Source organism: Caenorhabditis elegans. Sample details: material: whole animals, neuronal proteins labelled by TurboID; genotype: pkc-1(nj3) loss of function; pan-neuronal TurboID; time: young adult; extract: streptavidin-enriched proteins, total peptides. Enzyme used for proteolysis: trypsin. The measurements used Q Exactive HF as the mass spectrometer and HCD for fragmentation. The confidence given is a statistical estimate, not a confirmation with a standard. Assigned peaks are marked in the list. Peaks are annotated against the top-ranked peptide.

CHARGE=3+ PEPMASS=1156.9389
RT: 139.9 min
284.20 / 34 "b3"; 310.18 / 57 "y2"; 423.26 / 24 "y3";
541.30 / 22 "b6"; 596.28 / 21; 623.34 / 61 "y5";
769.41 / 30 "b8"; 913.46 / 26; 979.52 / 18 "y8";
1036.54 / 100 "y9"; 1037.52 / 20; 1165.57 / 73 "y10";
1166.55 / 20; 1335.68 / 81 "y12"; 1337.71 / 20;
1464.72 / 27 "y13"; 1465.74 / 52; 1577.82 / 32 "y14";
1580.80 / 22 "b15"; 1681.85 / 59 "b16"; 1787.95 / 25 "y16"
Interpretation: AIVAGEVEPTKEQIDTPILEGLEGDQLAELYK
How sure: 90%
Calculated mass: 3467.7923 Da | Share of listed intensity explained: 81% | Backbone bonds with an ion: 14 of 31 | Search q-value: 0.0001 | From protein: Nucleosome assembly protein 1-like 1 (nap-1, Q19007) | Residues: 71-102 | Organism: Caenorhabditis elegans